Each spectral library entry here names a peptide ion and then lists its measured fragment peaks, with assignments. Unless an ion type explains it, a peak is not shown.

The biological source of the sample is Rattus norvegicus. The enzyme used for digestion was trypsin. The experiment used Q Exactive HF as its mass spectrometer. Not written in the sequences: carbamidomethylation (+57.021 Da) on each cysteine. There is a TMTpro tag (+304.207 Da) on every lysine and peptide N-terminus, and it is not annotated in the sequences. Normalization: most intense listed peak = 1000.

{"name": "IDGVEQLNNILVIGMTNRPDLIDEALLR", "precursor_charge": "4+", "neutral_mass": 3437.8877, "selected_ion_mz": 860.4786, "peak_list": [[175.119, 78, "y1"], [228.134, 30, "internal LN"], [229.093, 34, "internal NN"], [240.098, 52, "internal EQ-H2O"], [258.108, 42, "internal EQ"], [326.171, 33, "internal PDL"], [342.177, 44, "internal LNN"], [418.298, 46, "b1"], [472.324, 45, "y4"], [533.324, 63, "b2"], [590.347, 172, "b3"], [601.366, 158, "y5"], [661.420, 64, "a4"], [689.415, 419, "b4"], [818.458, 340, "b5"], [828.940, 33, "y14 2+"], [918.521, 23, "a6"], [928.505, 31, "b6-H2O"], [942.562, 117, "y8"], [946.516, 330, "b6"], [1059.600, 140, "b7"], [1154.640, 101, "y10"], [1270.660, 80, "b9-NH3"], [1287.686, 184, "b9"], [1383.745, 49, "b10-NH3"], [1400.770, 193, "b10"], [1525.837, 32, "y13"], [1713.893, 393, "y15"], [1809.956, 31, "y16-NH3"], [1826.977, 450, "y16"], [1926.046, 505, "y17"], [2022.113, 34, "y18-NH3"], [2039.129, 1000, "y18"], [2152.216, 183, "y19"], [2249.236, 24, "y20-NH3"], [2266.257, 173, "y20"], [2363.274, 81, "y21-NH3"], [2380.299, 257, "y21"], [2476.362, 30, "y22-NH3"], [2493.385, 69, "y22"]]}
Estimated probability: 0.99

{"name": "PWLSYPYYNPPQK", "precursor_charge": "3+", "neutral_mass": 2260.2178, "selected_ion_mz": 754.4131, "peak_list": [[136.076, 249, "Y immonium"], [159.092, 53, "W immonium"], [305.215, 62, "intact tag"], [451.320, 167, "y1"], [562.352, 38, "y2-NH3"], [579.379, 83, "y2"], [676.432, 463, "y3"], [773.484, 1000, "y4"], [887.527, 60, "y5"], [923.533, 39, "a5"], [951.527, 116, "b5"]]}
Estimated probability: 0.99

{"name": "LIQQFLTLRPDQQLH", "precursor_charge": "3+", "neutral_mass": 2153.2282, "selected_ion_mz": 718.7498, "peak_list": [[110.071, 534, "H immonium"], [120.081, 184, "F immonium"], [156.077, 1000, "y1"], [251.150, 39, "y2-H2O"], [257.124, 32, "internal QQ"], [269.161, 118, "y2"], [305.214, 40, "intact tag"], [390.303, 55, "a1"], [418.298, 282, "b1"], [531.382, 285, "b2"], [659.441, 259, "b3"], [737.357, 54, "y6"], [787.499, 252, "b4"], [893.458, 34, "y7"], [934.567, 107, "b5"], [1006.542, 53, "y8"], [1047.652, 35, "b6"], [1107.590, 159, "y9"], [1148.701, 34, "b7"], [1220.674, 133, "y10"], [1367.743, 124, "y11"], [1417.885, 105, "b9"], [1495.802, 90, "y12"], [1606.835, 40, "y13-NH3"], [1623.860, 72, "y13"], [1629.964, 423, "b11"], [1730.028, 35, "a12"], [1736.944, 47, "y14"], [1758.022, 281, "b12"], [1858.084, 371, "a13"], [1886.080, 605, "b13"], [1971.169, 233, "a14"], [1982.132, 30, "b14-NH3"], [1999.163, 201, "b14"], [2154.235, 132, "p"]]}
Estimated probability: 0.99